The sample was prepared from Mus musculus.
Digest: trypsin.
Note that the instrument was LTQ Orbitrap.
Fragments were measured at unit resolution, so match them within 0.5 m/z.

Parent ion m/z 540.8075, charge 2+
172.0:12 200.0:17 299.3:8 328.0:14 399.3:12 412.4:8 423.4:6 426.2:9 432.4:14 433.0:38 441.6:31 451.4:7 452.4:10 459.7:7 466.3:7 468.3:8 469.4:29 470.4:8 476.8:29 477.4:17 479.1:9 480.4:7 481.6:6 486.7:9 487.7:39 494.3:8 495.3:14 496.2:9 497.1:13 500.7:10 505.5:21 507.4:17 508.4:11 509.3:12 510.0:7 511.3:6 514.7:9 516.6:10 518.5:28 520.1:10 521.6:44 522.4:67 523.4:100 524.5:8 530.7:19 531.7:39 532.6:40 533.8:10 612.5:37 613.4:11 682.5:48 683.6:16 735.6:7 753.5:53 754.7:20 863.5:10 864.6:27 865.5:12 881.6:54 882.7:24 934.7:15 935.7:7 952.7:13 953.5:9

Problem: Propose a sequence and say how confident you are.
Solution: [Carbamidomethyl]-AAQAGRPGPAK (confidence 85%)

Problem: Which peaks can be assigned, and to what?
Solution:
399.3: b4
441.6: y9++
451.4: y5-H2O
452.4: y5-NH3
469.4: y5
470.4: y5 isotope
531.7: parent-H2O++
612.5: b6
613.4: b6 isotope
682.5: y7
683.6: y7 isotope
735.6: y8-H2O
753.5: y8
754.7: y8 isotope
863.5: b9
864.6: y9-NH3
865.5: y9-NH3 isotope
881.6: y9
882.7: y9 isotope
934.7: b10
952.7: y10
953.5: y10 isotope

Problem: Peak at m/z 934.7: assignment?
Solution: Assignment for m/z 934.7: b10, i.e. the first 10 residues (AAQAGRPGPA), charge 1+.

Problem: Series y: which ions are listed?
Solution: y5, y7, y8, y9 and y10.